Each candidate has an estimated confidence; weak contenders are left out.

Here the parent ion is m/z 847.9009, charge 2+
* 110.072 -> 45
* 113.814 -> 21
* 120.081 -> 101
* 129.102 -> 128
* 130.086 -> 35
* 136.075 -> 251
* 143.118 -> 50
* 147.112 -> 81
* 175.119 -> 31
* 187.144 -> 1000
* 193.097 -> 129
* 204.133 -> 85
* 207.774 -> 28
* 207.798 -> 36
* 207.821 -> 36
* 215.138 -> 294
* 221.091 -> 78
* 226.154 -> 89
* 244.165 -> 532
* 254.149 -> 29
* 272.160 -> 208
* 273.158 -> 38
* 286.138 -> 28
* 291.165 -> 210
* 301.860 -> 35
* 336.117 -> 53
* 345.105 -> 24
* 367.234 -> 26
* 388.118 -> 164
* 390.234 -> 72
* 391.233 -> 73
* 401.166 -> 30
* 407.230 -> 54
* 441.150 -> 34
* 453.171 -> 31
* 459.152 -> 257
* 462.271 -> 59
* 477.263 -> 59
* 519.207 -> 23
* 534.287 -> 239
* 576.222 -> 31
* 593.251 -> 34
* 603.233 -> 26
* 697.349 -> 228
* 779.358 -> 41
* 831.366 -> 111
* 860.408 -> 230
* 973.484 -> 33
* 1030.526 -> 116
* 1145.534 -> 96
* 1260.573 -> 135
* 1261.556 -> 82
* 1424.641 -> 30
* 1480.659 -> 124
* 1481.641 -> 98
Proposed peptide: TLGYDDGLYYGSVSGK
Assignment confidence: confident, 99%
PTMs: none
Formula: C76H111N17O27
Error: +2.2 ppm
Observed mass: 1693.787 Da
Peak identities:
147.112 → y1
204.133 → y2
291.165 → y3
390.234 → y4
477.263 → y5
534.287 → y6
697.349 → y7
860.408 → y8
1030.526 → y10
1145.534 → y11
1260.573 → y12
1480.659 → y14
215.138 → b2
272.160 → b3
129.102 → y1-H2O
130.086 → y1-NH3
273.158 → y3-H2O
254.149 → b3-H2O
187.144 → a2
244.165 → a3
193.097 → int GY-CO
221.091 → int GY
286.138 → int DGL
336.117 → int GYD
401.166 → int DDGL
136.075 → immonium Y

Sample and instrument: Protein digestion was performed with trypsin. Which instrument and fragmentation? Q Exactive and HCD.